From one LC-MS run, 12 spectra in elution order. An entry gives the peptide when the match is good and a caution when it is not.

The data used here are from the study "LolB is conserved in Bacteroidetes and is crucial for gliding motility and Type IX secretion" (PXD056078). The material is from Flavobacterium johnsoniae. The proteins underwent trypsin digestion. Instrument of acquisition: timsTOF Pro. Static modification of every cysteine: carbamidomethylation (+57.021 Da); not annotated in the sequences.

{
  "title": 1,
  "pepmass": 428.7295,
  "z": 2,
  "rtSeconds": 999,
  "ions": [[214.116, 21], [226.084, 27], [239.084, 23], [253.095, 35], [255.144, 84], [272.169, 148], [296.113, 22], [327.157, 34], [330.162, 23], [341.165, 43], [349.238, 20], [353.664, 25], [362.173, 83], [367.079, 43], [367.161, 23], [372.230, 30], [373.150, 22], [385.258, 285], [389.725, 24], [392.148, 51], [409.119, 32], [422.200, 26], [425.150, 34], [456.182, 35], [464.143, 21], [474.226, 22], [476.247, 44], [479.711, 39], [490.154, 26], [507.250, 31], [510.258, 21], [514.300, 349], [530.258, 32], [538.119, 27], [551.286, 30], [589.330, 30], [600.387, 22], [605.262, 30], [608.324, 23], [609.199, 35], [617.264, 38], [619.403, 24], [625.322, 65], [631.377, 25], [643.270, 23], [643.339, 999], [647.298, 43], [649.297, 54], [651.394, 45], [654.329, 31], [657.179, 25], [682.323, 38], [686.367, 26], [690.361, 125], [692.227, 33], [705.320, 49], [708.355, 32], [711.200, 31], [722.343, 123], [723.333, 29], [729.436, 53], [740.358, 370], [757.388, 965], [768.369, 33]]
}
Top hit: VNEELPR (confident)
Formula: C36H61N11O13
Observed mass: 855.444 Da
Order taken from the database: P6-R7
Peak annotations: 214.12 -> b2; 255.14 -> y2-NH3; 272.17 -> y2; 385.26 -> y3; 514.30 -> y4; 625.32 -> y5-H2O; 643.34 -> y5; 740.36 -> y6-NH3; 757.39 -> y6

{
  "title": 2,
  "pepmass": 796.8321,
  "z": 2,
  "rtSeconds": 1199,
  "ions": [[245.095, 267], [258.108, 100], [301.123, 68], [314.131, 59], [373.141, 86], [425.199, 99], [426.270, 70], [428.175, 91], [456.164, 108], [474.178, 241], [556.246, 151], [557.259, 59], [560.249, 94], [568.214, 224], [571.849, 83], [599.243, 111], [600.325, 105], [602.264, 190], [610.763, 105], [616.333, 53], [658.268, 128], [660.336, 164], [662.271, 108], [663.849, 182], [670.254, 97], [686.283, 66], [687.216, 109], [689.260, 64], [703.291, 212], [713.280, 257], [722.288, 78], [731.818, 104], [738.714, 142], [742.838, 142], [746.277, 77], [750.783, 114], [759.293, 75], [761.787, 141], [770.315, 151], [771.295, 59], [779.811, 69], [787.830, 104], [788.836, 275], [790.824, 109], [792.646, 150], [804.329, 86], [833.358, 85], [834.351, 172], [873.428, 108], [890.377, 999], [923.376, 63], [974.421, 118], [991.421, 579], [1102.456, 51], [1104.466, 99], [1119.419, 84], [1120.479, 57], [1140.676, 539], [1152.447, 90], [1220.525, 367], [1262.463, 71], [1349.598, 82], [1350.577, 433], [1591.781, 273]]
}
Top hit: DQETQTGYNMYDK (confident)
Formula: C66H97N17O27S
Protein match: Uncharacterized protein (SAMN05444388_101456, A0A1M5GKI6)
Location: 325-337
Observed mass: 1591.650 Da
Order taken from the database: D1-E3, Y11-K13
Peak annotations: 373.14 -> b3; 425.20 -> y3; 456.16 -> b4-H2O; 474.18 -> b4; 556.25 -> y4; 560.25 -> y9++; 602.26 -> y10-NH3++; 610.76 -> y10++; 703.29 -> b6; 787.83 -> precursor-H2O++; 833.36 -> y6; 890.38 -> y7; 923.38 -> b8; 991.42 -> y8; 1102.46 -> y9-NH3; 1220.53 -> y10

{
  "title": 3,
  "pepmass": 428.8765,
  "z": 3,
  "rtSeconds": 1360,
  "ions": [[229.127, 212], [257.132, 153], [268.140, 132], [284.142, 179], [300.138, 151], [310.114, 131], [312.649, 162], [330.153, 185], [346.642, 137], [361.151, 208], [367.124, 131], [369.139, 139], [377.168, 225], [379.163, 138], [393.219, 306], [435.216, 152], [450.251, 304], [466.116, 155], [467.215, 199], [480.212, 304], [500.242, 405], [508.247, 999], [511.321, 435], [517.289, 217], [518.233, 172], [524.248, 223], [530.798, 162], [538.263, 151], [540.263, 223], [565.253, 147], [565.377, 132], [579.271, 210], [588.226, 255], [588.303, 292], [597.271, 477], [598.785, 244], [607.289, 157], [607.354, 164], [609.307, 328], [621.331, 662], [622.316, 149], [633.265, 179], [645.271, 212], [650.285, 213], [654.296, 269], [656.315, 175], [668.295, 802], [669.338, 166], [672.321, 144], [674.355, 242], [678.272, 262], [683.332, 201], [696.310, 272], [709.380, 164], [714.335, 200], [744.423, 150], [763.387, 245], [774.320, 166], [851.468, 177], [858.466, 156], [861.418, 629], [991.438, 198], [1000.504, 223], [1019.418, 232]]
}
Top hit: ASQHFTYFQR (probable)
Formula: C59H81N17O16
Protein match: Outermembrane protein (SAMN05444388_10461, A0A1M5M656)
Location: 282-291
Observed mass: 1283.608 Da
Order taken from the database: S2-H4, F5-T6, F8-R10
Peak annotations: 450.25 -> y3; 598.79 -> y9-NH3++; 607.29 -> y9++; 654.30 -> b6-H2O; 672.32 -> b6; 861.42 -> y6

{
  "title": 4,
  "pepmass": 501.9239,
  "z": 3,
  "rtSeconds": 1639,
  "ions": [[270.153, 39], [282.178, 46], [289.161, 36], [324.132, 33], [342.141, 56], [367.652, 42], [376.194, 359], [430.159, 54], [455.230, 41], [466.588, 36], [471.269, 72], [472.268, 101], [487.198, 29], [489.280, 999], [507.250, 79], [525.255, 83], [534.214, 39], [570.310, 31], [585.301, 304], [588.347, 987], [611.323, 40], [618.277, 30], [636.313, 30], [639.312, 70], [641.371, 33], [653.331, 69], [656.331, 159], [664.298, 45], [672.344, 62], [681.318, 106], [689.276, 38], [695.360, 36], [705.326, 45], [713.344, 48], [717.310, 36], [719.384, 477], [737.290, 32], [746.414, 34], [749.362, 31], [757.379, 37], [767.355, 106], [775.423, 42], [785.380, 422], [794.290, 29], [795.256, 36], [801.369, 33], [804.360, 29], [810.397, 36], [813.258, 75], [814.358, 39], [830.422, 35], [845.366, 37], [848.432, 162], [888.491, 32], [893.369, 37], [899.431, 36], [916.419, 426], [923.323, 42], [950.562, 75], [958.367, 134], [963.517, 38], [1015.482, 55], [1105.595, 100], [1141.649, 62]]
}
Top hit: NKLNDAEMVLSNR (confident)
Formula: C61H106N20O22S
Protein match: DUF4266 domain-containing protein (SAMN05444388_1259, A0A1M5W903)
Location: 29-41
Observed mass: 1502.750 Da
Order taken from the database: K2-D5, N12-R13
Peak annotations: 289.16 -> y2; 376.19 -> y3; 430.16 -> NDAE internal; 471.27 -> y4-H2O; 489.28 -> y4; 585.30 -> b5; 588.35 -> y5; 639.31 -> b6-NH3; 656.33 -> b6; 695.36 -> y12++; 719.38 -> y6; 757.38 -> a7; 767.36 -> b7-H2O; 785.38 -> b7; 830.42 -> y7-H2O; 848.43 -> y7; 916.42 -> b8; 1015.48 -> b9

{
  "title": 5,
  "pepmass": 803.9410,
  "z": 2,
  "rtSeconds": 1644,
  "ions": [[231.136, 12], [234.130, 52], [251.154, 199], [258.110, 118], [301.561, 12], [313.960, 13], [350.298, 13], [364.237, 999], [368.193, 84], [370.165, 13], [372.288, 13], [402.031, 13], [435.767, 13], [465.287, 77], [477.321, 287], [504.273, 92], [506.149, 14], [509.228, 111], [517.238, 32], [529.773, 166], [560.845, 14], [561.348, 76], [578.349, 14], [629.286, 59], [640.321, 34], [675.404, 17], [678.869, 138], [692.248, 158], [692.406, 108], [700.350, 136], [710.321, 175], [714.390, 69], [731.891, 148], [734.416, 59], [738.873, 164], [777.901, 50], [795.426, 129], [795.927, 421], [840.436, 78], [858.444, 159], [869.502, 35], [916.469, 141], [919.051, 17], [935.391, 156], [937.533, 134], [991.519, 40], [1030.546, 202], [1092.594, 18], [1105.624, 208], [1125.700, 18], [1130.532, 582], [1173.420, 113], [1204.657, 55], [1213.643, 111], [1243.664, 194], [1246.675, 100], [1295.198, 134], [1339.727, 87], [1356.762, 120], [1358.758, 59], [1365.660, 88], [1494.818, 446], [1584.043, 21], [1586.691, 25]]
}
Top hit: LHIITNGFAHVQEK (probable)
Formula: C73H115N21O20
Protein match: Putative hydrolase of the HAD superfamily (SAMN05444388_103402, A0A1M5LB21)
Location: 123-136
Observed mass: 1605.867 Da
Order taken from the database: L1-H2, T5-N6, F8-K14
Peak annotations: 251.15 -> b2; 364.24 -> b3; 465.29 -> HIIT internal; 477.32 -> b4; 678.87 -> y12++; 692.41 -> b6; 738.87 -> y13-NH3++; 795.43 -> precursor-NH3++; 840.44 -> y7-H2O; 858.44 -> y7; 1243.66 -> y11; 1339.73 -> y12-NH3

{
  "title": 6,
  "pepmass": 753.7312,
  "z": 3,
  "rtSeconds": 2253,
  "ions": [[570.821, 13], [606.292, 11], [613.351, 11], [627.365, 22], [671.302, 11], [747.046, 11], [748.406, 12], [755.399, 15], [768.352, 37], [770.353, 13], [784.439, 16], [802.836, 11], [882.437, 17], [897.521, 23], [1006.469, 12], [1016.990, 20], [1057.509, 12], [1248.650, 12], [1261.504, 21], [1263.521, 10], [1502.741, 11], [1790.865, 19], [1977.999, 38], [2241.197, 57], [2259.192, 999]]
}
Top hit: LINKWEIDKISNLTDEAEK (probable)
Formula: C100H163N25O34
Protein match: Acyl-[acyl-carrier-protein] desaturase (SAMN05444388_108145, A0A1M6PN58)
Location: 276-294
Observed mass: 2258.172 Da
Order taken from the database: L1-K4, W5-E6, D8-K9, S11-K19
Peak annotations: 570.82 -> b9++; 627.37 -> b10++; 784.44 -> b6; 897.52 -> b7; 1006.47 -> y9; 1790.87 -> y15; 2259.19 -> precursor

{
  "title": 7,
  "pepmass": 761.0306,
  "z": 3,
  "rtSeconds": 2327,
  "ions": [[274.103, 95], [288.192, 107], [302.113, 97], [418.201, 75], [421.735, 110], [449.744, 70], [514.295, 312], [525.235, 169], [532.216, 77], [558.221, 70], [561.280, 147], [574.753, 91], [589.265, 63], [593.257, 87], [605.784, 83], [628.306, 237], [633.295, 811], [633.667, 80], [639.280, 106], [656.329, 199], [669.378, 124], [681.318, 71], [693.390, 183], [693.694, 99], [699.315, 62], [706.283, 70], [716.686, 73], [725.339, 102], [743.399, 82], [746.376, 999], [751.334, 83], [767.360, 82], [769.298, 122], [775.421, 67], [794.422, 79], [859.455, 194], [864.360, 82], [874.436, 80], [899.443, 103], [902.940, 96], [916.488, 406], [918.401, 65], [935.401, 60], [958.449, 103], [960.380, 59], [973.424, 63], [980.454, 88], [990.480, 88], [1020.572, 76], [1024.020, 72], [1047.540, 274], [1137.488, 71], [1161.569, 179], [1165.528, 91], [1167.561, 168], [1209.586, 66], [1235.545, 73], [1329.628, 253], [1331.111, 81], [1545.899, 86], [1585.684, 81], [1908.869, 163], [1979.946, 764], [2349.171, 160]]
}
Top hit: DWTEYDAVKDNETSIPEIR (possible)
Observed mass: 2280.070 Da
Peak annotations: 302.11 -> b2; 514.30 -> y4; 990.48 -> y17++; 1979.95 -> y17
Looks chimeric with: EQVEGISTNYNMGLITNNER, charge 3, m/z 761.36; its peaks: 418.20 -> y3; 633.30 -> y5; 656.33 -> b6; 746.38 -> y6; 916.49 -> y8; 958.45 -> b9; 1161.57 -> y10

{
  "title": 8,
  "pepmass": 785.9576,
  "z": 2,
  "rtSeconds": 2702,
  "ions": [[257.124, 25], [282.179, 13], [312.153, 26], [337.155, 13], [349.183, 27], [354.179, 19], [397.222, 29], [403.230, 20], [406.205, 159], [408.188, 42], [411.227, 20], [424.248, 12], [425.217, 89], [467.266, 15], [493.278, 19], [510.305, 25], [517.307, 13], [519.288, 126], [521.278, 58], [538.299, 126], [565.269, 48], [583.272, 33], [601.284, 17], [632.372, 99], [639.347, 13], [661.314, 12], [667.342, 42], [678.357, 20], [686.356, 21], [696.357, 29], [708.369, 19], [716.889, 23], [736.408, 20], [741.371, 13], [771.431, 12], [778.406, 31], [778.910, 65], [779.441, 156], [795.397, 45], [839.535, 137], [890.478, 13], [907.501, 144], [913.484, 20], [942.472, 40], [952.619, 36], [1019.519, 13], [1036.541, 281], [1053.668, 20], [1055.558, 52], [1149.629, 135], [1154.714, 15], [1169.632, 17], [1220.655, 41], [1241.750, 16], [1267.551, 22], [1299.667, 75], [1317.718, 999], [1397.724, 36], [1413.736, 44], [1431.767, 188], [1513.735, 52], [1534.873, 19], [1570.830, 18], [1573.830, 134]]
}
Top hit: ETVSTTLPLIIGAQK (probable)
Formula: C70H123N17O23
Protein match: Electron transfer flavoprotein subunit beta (SAMN05444388_101467, A0A1M5GM71)
Location: 162-176
Observed mass: 1569.901 Da
Order taken from the database: E1-V3, P8-I11, G12-K15
Peak annotations: 312.15 -> b3-H2O; 403.23 -> y4; 601.28 -> b6-H2O; 839.54 -> y8; 952.62 -> y9; 1053.67 -> y10; 1154.71 -> y11; 1241.75 -> y12

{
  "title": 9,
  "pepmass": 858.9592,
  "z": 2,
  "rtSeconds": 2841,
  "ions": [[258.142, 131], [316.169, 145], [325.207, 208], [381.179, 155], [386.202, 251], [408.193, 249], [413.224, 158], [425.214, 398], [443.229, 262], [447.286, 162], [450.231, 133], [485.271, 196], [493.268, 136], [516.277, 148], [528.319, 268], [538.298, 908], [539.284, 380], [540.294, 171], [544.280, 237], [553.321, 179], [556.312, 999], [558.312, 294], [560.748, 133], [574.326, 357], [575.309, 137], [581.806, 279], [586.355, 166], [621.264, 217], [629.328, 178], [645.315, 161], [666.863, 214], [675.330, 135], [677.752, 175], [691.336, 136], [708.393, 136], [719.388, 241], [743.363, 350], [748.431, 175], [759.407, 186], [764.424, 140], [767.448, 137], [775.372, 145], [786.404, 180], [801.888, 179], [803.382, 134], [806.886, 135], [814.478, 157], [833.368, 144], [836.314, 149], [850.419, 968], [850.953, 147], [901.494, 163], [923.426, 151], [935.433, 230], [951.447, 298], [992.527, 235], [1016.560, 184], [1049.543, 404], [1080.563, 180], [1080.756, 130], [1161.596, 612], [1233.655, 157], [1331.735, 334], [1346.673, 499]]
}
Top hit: GISINAPLTPDFAICK (probable)
Formula: C77H125N19O23S
Protein match: Carbamoyltransferase (Fjoh_3910, A5FCZ2)
Location: 95-110
Observed mass: 1715.904 Da
Order taken from the database: G1-S3, P7-L8, P10-K16
Peak annotations: 258.14 -> b3; 386.20 -> SINA internal; 485.27 -> b5; 538.30 -> b6-H2O; 539.28 -> b6-NH3; 556.31 -> b6; 748.43 -> b8-H2O; 850.42 -> y7; 951.45 -> y8; 1161.60 -> y10; 1346.67 -> y12

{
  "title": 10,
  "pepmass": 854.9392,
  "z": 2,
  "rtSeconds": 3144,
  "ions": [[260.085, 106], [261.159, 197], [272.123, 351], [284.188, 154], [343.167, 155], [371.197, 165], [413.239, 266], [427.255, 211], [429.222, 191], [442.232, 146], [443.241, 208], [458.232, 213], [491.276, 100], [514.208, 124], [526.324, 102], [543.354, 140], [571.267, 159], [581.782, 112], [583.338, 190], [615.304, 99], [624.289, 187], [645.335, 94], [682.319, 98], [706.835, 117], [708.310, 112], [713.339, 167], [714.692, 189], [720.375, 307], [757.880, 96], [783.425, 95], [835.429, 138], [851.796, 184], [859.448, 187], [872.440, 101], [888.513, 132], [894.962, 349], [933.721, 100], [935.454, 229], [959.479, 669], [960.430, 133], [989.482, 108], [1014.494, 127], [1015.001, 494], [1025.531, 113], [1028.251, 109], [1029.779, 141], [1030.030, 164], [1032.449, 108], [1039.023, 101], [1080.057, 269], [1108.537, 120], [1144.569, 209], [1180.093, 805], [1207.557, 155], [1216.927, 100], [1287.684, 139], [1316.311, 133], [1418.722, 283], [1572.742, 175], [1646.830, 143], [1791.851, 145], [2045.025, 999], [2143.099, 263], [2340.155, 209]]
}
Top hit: DGVVSYSNLNGTGVTLL (probable)
Formula: C74H121N19O27
Protein match: L-Ala-D/L-amino acid epimerase (Fjoh_2168, A5FHW9)
Location: 320-336
Observed mass: 1707.864 Da
Order taken from the database: D1-V3, Y6-S7, N8-L9, N10-T12, G13-L17
Peak annotations: 272.12 -> b3; 371.20 -> b4; 458.23 -> b5; 708.31 -> b7; 935.45 -> b9; 1032.45 -> b10-NH3; 1207.56 -> b12

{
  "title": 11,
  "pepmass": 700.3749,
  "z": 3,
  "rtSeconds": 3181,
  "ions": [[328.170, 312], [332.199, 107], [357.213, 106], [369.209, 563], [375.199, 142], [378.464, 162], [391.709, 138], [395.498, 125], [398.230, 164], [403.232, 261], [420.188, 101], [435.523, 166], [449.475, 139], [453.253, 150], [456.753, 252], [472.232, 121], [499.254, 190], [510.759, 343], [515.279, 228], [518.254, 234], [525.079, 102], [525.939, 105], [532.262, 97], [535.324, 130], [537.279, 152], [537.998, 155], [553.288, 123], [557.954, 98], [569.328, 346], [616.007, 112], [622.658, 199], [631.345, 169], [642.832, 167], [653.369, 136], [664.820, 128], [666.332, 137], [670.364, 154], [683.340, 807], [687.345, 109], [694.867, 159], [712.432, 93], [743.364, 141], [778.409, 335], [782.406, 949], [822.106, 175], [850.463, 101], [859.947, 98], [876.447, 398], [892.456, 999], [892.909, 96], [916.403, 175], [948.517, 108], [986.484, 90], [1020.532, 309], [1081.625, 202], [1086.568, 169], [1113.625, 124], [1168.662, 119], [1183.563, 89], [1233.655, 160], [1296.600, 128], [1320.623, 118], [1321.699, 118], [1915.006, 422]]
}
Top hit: AIPTAVEGQVLQNFLDANAK (probable)
Formula: C93H151N25O30
Protein match: Uncharacterized protein (SAMN05444388_11087, A0A1M6TSQ5)
Location: 115-134
Observed mass: 2098.103 Da
Order taken from the database: A1-I2, P3-L11, N18-K20
Peak annotations: 332.20 -> y3; 403.23 -> y4; 510.76 -> y9++; 518.25 -> y5; 535.32 -> b6-H2O; 631.35 -> y6; 778.41 -> y7; 892.46 -> y8; 948.52 -> b10-H2O; 1321.70 -> b13; 1915.01 -> y18

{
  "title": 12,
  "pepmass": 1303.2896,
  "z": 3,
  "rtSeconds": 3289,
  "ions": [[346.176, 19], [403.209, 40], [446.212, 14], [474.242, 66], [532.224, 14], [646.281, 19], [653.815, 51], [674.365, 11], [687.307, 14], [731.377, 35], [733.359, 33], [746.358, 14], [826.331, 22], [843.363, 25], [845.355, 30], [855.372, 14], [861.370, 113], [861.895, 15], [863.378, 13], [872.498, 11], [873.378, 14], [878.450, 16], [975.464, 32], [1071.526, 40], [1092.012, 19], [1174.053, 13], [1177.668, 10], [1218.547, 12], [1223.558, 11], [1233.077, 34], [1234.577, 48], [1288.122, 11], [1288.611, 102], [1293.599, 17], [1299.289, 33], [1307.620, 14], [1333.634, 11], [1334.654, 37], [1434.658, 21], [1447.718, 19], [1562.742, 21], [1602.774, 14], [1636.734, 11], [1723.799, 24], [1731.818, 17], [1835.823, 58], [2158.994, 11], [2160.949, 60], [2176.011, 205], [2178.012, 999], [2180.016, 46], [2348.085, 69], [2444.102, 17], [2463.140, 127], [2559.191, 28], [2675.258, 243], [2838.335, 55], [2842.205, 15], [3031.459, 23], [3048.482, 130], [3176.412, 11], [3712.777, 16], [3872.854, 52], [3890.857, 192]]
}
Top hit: GNSSVSNSQPLYVIDGIPMLNSGSGQPNDTFGSLAGGNR (probable)
Formula: C164H259N49O60S
Protein match: TonB-linked outer membrane protein, SusC/RagA family (SAMN05444388_10228, A0A1M5IBV6)
Location: 167-205
Observed mass: 3906.847 Da
Order taken from the database: G1-N7, S8-Q9, P10-L11, I14-D15, G16-L20, N21-T30, S33-L34, G36-R39
Peak annotations: 403.21 -> y4; 474.24 -> y5; 646.28 -> b7; 674.37 -> y7; 731.38 -> y8; 843.36 -> b9-H2O; 861.37 -> b9; 878.45 -> y9; 1071.53 -> b11; 1174.05 -> y24++; 1234.58 -> b12; 1288.12 -> y26++; 1288.61 -> y13-NH3; 1333.63 -> b13; 1723.80 -> y34-NH3++; 1835.82 -> y19; 2158.99 -> y22-H2O; 2444.10 -> y25-H2O